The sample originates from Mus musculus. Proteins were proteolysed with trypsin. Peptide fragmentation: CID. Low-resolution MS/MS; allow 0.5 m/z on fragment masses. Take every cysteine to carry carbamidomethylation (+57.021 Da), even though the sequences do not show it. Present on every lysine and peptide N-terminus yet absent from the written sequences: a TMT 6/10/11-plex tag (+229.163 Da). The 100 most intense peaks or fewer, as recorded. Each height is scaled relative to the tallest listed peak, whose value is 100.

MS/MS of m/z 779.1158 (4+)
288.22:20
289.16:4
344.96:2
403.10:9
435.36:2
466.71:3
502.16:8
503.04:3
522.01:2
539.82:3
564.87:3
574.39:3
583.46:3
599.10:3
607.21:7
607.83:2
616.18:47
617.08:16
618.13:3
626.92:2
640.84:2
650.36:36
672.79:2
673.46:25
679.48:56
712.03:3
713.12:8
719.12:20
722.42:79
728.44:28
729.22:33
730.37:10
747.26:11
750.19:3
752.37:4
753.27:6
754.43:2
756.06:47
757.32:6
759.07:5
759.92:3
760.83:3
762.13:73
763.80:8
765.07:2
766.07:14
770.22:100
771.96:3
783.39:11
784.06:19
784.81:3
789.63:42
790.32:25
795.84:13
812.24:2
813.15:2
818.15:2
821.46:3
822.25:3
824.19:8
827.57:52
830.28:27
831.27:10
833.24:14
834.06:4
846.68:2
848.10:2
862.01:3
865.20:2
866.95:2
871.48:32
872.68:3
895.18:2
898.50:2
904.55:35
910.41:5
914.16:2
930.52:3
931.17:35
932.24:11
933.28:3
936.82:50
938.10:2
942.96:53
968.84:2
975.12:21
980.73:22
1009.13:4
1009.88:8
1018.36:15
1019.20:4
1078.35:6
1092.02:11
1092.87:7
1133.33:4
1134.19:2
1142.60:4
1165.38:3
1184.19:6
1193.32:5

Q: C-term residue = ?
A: The residue is arginine (R).

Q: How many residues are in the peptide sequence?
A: A total of 23 residues.

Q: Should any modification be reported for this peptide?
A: Negative.

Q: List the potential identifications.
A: {"ICQGCPHRYECEESFTTLNVDIR": 0.99}

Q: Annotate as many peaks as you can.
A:
y2	288.22
y3	403.10
y4	502.16
y5	616.18
y5 isotope	617.08
b13+++	650.36
b14+++	679.48
b15+++	728.44
y6	729.22
y6 isotope	730.37
y18+++	756.06
b16+++	762.13
y13-H2O++	783.39
b17+++	795.84
y7	830.28
y7 isotope	831.27
b18+++	833.24
b19+++	871.48
b20+++	904.55
y8	931.17
y8 isotope	932.24
b21+++	942.96
b13++	975.12
b14++	1018.36
y9	1078.35
b15++	1092.02
y10	1165.38

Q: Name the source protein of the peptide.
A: Ubiquitin carboxyl-terminal hydrolase 9X (Usp9x, P70398), residues 1723 to 1745 (not unique: other genes encoding it, 1).

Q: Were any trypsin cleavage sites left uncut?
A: 1 (after R8).

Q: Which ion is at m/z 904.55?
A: Ion: b20+++. m/z: 904.55. Corresponds to the first 20 residues (ICQGCPHRYECEESFTTLNV), charge 3+.